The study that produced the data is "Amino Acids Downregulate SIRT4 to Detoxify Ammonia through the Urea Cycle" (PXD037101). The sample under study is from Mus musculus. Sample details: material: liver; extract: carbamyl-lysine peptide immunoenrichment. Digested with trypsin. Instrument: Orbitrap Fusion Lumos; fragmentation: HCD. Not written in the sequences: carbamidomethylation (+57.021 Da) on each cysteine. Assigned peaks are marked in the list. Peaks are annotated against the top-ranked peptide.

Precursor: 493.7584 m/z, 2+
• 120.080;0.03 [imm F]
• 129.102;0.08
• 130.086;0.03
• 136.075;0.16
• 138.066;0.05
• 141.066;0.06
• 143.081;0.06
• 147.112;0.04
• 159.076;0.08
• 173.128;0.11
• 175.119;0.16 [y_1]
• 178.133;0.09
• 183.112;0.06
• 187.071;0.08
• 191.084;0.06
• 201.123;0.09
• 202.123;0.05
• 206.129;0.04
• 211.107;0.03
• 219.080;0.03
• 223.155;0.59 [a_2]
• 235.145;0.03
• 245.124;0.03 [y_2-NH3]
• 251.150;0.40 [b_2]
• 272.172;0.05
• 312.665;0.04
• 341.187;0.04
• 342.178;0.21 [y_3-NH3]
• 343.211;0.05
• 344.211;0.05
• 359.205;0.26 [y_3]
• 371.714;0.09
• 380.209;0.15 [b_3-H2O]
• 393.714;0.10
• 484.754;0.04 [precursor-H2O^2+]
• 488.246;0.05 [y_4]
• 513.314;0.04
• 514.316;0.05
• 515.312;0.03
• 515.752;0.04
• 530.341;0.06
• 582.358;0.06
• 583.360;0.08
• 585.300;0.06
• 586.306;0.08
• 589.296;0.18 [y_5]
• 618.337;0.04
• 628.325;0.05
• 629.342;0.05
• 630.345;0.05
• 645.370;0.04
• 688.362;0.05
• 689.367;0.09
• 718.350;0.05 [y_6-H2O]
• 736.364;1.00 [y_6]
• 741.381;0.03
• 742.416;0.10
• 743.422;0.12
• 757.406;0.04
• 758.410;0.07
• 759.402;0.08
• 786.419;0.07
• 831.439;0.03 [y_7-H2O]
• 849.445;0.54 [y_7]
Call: HLFTEPSR (confident)
PTMs: none
Calculated monoisotopic mass: 985.4981 Da
Precursor error: +4.2 ppm
Share of listed intensity explained: 55%
Bonds covered: 6 of 7
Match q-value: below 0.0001
Protein match: Transmembrane protein 135 (Tmem135, Q9CYV5)
Residues: 280-287
Order not fixed by the main ion series: P6-S7